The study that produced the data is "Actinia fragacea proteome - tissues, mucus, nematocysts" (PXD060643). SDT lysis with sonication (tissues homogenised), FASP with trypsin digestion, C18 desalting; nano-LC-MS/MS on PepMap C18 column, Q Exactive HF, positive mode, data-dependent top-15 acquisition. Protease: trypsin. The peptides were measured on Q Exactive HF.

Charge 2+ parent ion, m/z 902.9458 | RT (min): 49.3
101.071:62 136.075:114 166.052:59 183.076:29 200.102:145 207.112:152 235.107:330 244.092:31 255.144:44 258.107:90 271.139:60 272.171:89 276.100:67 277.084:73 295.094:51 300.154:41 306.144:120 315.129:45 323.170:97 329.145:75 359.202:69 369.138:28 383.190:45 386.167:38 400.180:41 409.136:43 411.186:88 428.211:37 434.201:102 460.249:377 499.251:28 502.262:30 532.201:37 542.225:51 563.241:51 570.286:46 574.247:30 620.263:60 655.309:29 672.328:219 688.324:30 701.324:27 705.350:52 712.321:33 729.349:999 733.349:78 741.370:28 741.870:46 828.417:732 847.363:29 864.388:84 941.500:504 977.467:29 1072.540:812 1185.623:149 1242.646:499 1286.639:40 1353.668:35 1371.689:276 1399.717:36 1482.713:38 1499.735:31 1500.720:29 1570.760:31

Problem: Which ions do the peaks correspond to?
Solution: 729.349 (y7); 1072.540 (y10); 828.417 (y8); 941.500 (y9); 1242.646 (y12); 460.249 (y4); 235.107 (b2); 1371.689 (y13); 672.328 (y6); 207.112 (a2); 1185.623 (y11); 200.102 (int(AQ)); 306.144 (b3); 136.075 (imm(Y)); 434.201 (b4); 258.107 (int(QE)); 272.171 (y2); 864.388 (b8); 733.349 (b7); 329.145 (int(AQE)); 359.202 (y3); 101.071 (imm(Q)); 271.139 (int(AAQ)); 620.263 (b6); 705.350 (a7); 563.241 (b5); 741.870 (y14-NH3(2+)); 315.129 (int(QEG)); 255.144 (y2-NH3); 300.154 (int(EGI)); 400.180 (int(AAQE)); 1482.713 (y14-NH3); 386.167 (int(AQEG)); 428.211 (int(QEGI)); 1353.668 (y13-H2O); 712.321 (y7-NH3); 1499.735 (y14); 977.467 (b9); 847.363 (b8-NH3); 741.370 (y14-H2O(2+))

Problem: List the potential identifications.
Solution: YAAQEGIMIVGPDTSPR, very strong, 99%

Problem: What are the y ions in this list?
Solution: y2, y3, y4, y6, y7, y8, y9, y10, y11, y12, y13 and y14.

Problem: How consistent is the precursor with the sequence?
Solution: Referenced to the computed m/z of 902.9485, the error is -3.0 ppm.

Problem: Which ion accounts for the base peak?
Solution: The ion at m/z 729.349 is y7, corresponding to the last 7 residues (GPDTSPR), charge 1+.